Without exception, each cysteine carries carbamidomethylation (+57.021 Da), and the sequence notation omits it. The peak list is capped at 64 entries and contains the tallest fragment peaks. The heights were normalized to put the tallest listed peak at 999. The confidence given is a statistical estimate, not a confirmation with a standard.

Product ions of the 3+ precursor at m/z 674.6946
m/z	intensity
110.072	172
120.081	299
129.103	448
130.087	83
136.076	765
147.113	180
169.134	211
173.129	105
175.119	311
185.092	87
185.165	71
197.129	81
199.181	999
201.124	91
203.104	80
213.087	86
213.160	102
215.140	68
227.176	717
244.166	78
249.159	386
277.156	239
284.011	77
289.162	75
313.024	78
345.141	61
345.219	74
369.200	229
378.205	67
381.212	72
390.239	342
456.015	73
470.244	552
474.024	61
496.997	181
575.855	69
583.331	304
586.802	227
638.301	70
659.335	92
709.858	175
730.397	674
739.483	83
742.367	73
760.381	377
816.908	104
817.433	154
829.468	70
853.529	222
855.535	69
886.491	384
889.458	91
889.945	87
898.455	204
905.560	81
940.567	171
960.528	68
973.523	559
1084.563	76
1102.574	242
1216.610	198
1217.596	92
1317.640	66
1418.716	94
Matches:
1. LLYLTTTNESGVFITGHR: confident
Formula: C91H144N24O28
Theoretical neutral mass: 2021.0582 Da
Mass error: +1.9 ppm
Explained intensity: 71%
Taxon: Homo sapiens
Neutral mass: 2021.062 Da
Fragment annotation: {"110.072": "imm. H", "120.081": "imm. F", "136.076": "imm. Y", "175.119": "y1", "185.092": "internal TT-H2O", "197.129": "internal LT-H2O", "199.181": "a2", "203.104": "internal TT", "215.140": "internal LT", "227.176": "b2", "249.159": "internal LY-CO", "277.156": "internal LY", "345.141": "internal TNE", "369.200": "y3", "378.205": "internal YLT", "390.239": "b3", "470.244": "y4", "583.331": "y5", "659.335": "y12 2+", "709.858": "y13 2+", "730.397": "y6", "760.381": "y14 2+", "829.468": "y7", "886.491": "y8", "889.458": "y16-H2O 2+", "889.945": "y16-NH3 2+", "898.455": "y16 2+", "973.523": "y9", "1084.563": "y10-H2O", "1102.574": "y10", "1216.610": "y11", "1418.716": "y13"}

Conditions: Sample species: Homo sapiens. The digest was prepared with trypsin. Note that fragmentation was by HCD.